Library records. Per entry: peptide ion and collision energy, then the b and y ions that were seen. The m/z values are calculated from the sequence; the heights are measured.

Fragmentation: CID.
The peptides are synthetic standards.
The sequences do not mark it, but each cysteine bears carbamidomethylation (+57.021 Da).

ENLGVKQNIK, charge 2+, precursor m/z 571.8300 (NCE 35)
244.093 17 b2
260.197 8 y2
321.184 1 b6++
357.177 9 b3
365.235 1 y6++
374.240 8 y3
385.214 1 b7++
393.745 7 y7++
414.198 5 b4
442.235 3 b8++
450.287 72 y8++
498.777 12 b9++
502.298 27 y4
507.309 50 y9++
513.267 20 b5
630.393 80 y5
641.362 5 b6
729.462 19 y6
769.420 12 b7
786.483 100 y7
883.463 10 b8
899.567 20 y8
996.547 27 b9
1013.610 2 y9

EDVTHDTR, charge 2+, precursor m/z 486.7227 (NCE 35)
175.119 22 y1
245.077 30 b2
264.630 10 y4++
276.167 100 y2
315.154 28 y5++
344.145 11 b3
349.143 10 b6++
364.688 50 y6++
391.194 39 y3
422.201 61 y7++
445.193 14 b4
528.253 57 y4
582.252 6 b5
629.300 45 y5
697.279 60 b6
728.369 16 y6
798.326 8 b7
843.396 5 y7

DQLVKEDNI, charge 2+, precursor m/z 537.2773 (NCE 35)
244.093 69 b2
246.145 5 y2
292.674 1 b5++
309.658 1 y5++
357.177 59 b3
357.195 59 b6++
359.193 1 y6++
361.172 2 y3
414.709 3 b7++
415.735 2 y7++
456.245 58 b4
471.730 24 b8++
479.764 9 y8++
490.214 7 y4
584.340 4 b5
618.309 95 y5
713.383 5 b6
717.378 84 y6
828.410 17 b7
830.462 100 y7
942.453 32 b8
958.520 2 y8